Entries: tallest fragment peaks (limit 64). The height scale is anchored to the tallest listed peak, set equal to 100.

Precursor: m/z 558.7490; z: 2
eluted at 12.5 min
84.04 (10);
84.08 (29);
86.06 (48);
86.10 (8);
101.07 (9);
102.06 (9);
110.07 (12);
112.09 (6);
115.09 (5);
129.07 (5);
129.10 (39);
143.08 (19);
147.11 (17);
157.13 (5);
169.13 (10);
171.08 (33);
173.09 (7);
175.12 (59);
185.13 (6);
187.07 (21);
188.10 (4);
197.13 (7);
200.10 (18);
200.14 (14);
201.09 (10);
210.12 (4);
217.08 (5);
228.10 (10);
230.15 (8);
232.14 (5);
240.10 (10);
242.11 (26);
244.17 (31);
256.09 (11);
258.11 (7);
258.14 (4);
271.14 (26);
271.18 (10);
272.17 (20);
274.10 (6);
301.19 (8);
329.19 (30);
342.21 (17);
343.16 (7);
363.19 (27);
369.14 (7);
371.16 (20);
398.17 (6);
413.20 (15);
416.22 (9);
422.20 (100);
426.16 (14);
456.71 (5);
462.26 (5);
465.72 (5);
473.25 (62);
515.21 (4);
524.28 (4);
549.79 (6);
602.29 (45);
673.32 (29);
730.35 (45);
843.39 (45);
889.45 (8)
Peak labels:
175.12: y1
232.14: y2
329.19: y3
416.22: y4
473.25: y5
602.29: y6
673.32: y7
730.35: y8
843.39: y9
422.20: y9²⁺
465.72: y10²⁺
187.07: b2
274.10: b3
515.21: b6
413.20: y9-H2O²⁺
456.71: y10-H2O²⁺
256.09: b3-H2O
369.14: b4-H2O
426.16: b5-H2O
102.06: a1
101.07: internal GA-CO
129.07: internal GA
143.08: internal P[+15.9949]G-CO
171.08: internal P[+15.9949]G
173.09: internal SP[+15.9949]-CO
201.09: internal SP[+15.9949]
240.10: internal GSP[+15.9949]-H2O
242.11: internal P[+15.9949]GA
258.11: internal GSP[+15.9949]
371.16: internal P[+15.9949]GAE
84.04: Imm-E-H2O
112.09: Imm-R-NH3
ID: EGSP[+15.9949]GAEGSPGR - 75%; or anything else - 25%
Observed mass: 1115.483 Da

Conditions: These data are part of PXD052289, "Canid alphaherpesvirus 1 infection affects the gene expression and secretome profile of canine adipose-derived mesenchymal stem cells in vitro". Taxonomy: Canis lupus familiaris. Sample details: material: secretome (conditioned medium) of adipose-derived mesenchymal stem cells; medium: DMEM low glucose. Cleavage enzyme: trypsin. The mass spectrometer used for acquisition was Q Exactive Plus.